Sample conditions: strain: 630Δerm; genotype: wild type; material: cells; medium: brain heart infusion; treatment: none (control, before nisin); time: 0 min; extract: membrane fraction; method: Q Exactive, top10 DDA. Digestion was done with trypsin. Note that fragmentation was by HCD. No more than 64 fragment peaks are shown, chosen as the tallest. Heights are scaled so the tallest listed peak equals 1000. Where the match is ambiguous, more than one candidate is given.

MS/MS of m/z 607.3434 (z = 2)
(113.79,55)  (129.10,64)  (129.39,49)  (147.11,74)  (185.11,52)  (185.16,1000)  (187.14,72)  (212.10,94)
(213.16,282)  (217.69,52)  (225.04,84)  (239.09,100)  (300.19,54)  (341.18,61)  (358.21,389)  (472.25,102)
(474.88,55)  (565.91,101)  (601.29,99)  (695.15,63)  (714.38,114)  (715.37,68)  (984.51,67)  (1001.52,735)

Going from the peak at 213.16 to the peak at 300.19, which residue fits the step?
A residue mass of 87.03, that of serine (S), matches the observed gap of 87.03.

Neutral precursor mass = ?
1212.672 Da, where the mass equals 2 times (m/z − 1.00728).

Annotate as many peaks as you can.
y1 at 147.11, y3 at 358.21, y4 at 472.25, y6 at 714.38, y9 at 1001.52, b2 at 213.16, b3 at 300.19, y1-H2O at 129.10, y3-NH3 at 341.18, y9-NH3 at 984.51, a2 at 185.16, NP internal at 212.10

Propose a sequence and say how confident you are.
LVSSLIENPNK [99%]